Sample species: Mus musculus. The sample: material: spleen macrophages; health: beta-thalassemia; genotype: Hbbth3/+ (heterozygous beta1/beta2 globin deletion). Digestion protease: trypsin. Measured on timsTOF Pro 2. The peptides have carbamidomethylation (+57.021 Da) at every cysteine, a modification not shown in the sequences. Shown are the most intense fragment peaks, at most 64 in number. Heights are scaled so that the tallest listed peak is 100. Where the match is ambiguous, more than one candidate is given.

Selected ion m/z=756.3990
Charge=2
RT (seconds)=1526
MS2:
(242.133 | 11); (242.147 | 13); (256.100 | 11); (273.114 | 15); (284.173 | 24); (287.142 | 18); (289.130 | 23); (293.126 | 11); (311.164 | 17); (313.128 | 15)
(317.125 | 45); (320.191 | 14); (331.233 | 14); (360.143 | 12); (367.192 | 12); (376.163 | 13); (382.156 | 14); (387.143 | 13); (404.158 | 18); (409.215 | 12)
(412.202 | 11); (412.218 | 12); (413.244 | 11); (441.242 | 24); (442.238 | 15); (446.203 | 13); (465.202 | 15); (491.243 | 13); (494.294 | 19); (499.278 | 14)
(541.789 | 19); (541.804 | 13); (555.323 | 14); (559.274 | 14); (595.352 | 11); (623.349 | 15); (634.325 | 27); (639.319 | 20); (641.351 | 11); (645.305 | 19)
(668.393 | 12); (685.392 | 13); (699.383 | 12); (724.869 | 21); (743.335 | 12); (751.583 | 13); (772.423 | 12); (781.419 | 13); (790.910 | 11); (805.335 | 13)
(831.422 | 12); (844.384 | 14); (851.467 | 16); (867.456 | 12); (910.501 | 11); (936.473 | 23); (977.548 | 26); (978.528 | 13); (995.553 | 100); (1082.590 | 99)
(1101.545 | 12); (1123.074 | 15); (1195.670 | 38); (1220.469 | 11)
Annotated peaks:
  284.17 y2
  555.32 y5
  995.55 y9
  1082.59 y10
  541.79 y10++
  1195.67 y11
  317.13 b4
  743.34 b8
  844.38 b9
  441.24 y8-NH3++
  977.55 y9-H2O
  978.53 y9-NH3
  412.20 b5-H2O
  289.13 a4
  409.22 internal TGIH
Ranking:
  AGGMLSPETLTGIHK (almost certain, 99%)
PTMs: none
Chemical formula: C65H110N18O21S
Precursor mass error: +1.4 ppm
Bonds covered: 7 of 14
Protein match: Interferon gamma inducible protein 47 (Ifi47, Q99M59)
Residues: 35-49